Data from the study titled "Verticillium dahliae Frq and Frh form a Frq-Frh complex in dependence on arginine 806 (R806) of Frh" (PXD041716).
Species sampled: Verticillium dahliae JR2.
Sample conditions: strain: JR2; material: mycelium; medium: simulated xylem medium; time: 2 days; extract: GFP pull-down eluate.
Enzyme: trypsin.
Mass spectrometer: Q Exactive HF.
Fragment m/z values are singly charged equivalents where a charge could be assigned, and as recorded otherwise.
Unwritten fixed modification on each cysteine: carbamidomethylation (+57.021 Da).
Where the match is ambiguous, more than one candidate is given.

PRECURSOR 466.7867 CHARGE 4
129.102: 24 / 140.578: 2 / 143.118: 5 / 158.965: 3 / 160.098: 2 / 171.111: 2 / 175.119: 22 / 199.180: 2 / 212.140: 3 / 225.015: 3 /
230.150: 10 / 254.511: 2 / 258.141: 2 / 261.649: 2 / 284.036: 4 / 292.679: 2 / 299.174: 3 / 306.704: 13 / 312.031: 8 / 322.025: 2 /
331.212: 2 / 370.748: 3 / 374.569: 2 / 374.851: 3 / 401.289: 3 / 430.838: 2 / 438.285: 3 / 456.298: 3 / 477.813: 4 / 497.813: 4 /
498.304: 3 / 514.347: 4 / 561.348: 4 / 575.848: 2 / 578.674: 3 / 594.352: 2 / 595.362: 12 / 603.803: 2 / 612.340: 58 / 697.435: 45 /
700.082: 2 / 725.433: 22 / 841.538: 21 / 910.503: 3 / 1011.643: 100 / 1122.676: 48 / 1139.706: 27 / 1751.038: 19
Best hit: ILRDNIQGITKPAIRR - almost certain
Chemical formula: C81H146N28O22 | Error: +0.6 ppm | Backbone bonds with an ion: 10 of 15 | Protein: Histone H4 (BJF96_g1698, A0A2J8CDB3) | Protein positions: 22-37 | Protein's organism: Verticillium dahliae | Measured neutral mass: 1863.118 Da | Order not fixed by the main ion series: L2-D4, P12-R15
Assigned peaks:
y_9: 1011.643
b_5: 612.340
y_10-NH3: 1122.676
a_6: 697.435
y_10: 1139.706
b_6: 725.433
y_1: 175.119
y_7: 841.538
y_15: 1751.038
y_5²⁺: 306.704
y_5-NH3: 595.362
int(TK): 230.150
int(GI-CO): 143.118
y_8²⁺: 477.813
y_10-H2O²⁺: 561.348
y_9-NH3²⁺: 497.813
int(TK-H2O): 212.140
int(PAIR): 438.285
b_4: 498.304
b_8: 910.503
int(IQG): 299.174
y_6²⁺: 370.748
a_2: 199.180
int(GI): 171.111